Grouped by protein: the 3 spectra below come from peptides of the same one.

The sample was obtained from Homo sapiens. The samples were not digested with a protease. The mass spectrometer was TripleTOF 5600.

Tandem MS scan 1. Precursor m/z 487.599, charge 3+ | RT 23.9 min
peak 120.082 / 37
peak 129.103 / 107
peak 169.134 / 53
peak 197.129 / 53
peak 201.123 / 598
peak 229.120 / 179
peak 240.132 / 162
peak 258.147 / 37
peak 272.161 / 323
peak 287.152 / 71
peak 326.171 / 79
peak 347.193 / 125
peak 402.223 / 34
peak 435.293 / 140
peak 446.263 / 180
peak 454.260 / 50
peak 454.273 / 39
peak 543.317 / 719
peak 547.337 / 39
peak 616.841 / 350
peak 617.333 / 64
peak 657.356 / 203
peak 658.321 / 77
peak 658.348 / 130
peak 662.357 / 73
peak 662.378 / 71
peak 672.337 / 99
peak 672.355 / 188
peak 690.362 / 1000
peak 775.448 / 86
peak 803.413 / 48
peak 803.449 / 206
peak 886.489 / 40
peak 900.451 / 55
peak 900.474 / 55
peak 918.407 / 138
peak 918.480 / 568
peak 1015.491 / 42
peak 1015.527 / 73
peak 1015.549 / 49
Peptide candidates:
- DLFRGTLDPVEKA 0.99
Marked peaks:
* 347.19 = y3
* 446.26 = y4
* 543.32 = y5
* 272.16 = y5 2+
* 658.35 = y6
* 616.84 = y11 2+
* 229.12 = b2
* 690.36 = b6
* 803.45 = b7
* 402.22 = b7 2+
* 918.48 = b8
* 1015.53 = b9
* 672.36 = b6-H2O
* 900.45 = b8-H2O
* 201.12 = a2
* 662.36 = a6
* 775.45 = a7
* 169.13 = internal-PV-CO
* 197.13 = internal-PV
* 240.13 = internal-EK-H2O
* 258.15 = internal-EK
* 326.17 = internal-LDP
* 454.27 = internal-PVEK
* 120.08 = immonium F
* 617.33 = y11 2+ isotope

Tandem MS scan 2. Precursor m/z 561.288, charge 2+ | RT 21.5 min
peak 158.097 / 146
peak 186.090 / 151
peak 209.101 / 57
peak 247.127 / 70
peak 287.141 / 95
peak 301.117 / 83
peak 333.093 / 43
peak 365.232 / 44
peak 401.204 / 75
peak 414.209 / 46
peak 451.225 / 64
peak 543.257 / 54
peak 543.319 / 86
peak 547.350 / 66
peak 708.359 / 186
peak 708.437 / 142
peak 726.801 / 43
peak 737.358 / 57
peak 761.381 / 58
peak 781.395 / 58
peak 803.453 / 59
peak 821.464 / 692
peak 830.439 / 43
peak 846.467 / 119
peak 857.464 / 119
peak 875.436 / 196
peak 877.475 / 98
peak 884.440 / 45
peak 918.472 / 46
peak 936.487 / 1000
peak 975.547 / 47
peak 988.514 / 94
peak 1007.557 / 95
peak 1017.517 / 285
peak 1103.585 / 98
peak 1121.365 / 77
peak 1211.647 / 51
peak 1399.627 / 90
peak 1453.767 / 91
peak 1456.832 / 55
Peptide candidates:
- NADLFRGTLD 0.99
Marked peaks:
* 247.13 = y2
* 708.36 = y6
* 821.46 = y7
* 936.49 = y8
* 1007.56 = y9
* 186.09 = b2
* 301.12 = b3
* 414.21 = b4
* 875.44 = b8
* 988.51 = b9
* 803.45 = y7-H2O
* 918.47 = y8-H2O
* 543.26 = b5-H2O
* 857.46 = b8-H2O
* 158.10 = a2

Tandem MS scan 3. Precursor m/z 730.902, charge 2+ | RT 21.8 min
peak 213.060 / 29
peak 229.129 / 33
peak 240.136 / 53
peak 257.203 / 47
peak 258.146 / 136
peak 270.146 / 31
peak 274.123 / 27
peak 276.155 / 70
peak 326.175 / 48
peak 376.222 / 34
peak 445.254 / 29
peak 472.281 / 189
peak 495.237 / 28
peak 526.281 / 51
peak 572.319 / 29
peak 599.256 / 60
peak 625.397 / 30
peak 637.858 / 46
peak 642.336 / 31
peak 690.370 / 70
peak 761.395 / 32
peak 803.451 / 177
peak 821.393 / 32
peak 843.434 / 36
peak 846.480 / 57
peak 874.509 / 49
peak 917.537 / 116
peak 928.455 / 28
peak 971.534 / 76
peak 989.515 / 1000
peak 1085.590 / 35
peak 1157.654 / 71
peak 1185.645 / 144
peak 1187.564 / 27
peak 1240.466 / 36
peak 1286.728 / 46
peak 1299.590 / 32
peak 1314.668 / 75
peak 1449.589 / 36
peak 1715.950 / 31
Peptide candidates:
- ADLFRGTLDPVEK 0.99
Marked peaks:
* 276.16 = y2
* 472.28 = y4
* 637.86 = y11 2+
* 761.40 = b7
* 874.51 = b8
* 989.52 = b9
* 495.24 = b9 2+
* 1185.65 = b11
* 1314.67 = b12
* 258.15 = y2-H2O
* 572.32 = y10-H2O 2+
* 642.34 = b6-H2O
* 846.48 = a8
* 326.18 = internal-LDP

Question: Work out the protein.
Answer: Heat shock cognate 71 kDa protein (HSPA8, P11142).

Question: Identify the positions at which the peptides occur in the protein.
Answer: NADLFRGTLD (306-315), ADLFRGTLDPVEK (307-319), DLFRGTLDPVEKA (308-320).

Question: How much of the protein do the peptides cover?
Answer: That is 15 of 646 residues, so 2%.